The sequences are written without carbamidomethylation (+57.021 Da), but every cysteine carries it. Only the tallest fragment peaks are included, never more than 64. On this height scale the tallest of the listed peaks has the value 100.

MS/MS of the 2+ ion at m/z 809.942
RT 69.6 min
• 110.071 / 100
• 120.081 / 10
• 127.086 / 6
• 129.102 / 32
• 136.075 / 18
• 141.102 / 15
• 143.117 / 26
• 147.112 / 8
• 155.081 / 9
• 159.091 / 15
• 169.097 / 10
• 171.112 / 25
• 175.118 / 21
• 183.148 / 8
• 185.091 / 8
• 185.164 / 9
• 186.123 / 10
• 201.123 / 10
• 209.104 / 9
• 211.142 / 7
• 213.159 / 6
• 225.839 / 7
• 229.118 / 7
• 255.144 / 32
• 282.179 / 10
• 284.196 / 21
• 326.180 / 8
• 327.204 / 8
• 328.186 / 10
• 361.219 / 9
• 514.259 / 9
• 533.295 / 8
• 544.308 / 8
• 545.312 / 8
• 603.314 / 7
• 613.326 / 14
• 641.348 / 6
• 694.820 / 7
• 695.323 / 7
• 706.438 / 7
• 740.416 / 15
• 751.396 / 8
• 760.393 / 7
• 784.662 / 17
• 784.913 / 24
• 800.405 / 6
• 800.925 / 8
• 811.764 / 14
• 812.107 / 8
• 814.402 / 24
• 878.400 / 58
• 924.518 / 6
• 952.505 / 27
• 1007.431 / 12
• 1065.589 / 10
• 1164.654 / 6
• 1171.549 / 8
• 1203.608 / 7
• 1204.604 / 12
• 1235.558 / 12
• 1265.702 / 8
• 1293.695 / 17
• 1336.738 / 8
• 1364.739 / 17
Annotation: 255.144 [y2] | 326.180 [y3] | 514.259 [b4] | 613.326 [b5] | 952.505 [b8] | 1065.589 [b9] | 533.295 [b9++] | 1164.654 [b10] | 1293.695 [b11] | 1364.739 [b12] | 751.396 [b13++] | 544.308 [y10-H2O++] | 1265.702 [a11] | 1336.738 [a12] | 110.071 [imm H]
Ranked matches: {"VREEVPLELVEAHV": "secure"}
Formula: C72H119N19O23
Theoretical neutral mass: 1617.8726 Da
Bonds covered: 8 of 13
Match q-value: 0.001
Source protein: SWI/SNF complex subunit SMARCC1 (SMARCC1, Q92922)
Protein positions: 725-738
Taxon: Homo sapiens
Stretches of unproven order: V1-E4, P6-E8

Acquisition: Species sampled: Homo sapiens. Recorded for this sample: strain: Expi293F; material: purified recombinant PBAF complex bound to acetylated nucleosome; treatment: DSS cross-linking with ADP-BeF3. Digestion was done with trypsin. Instrument: Q Exactive (fragmentation by HCD).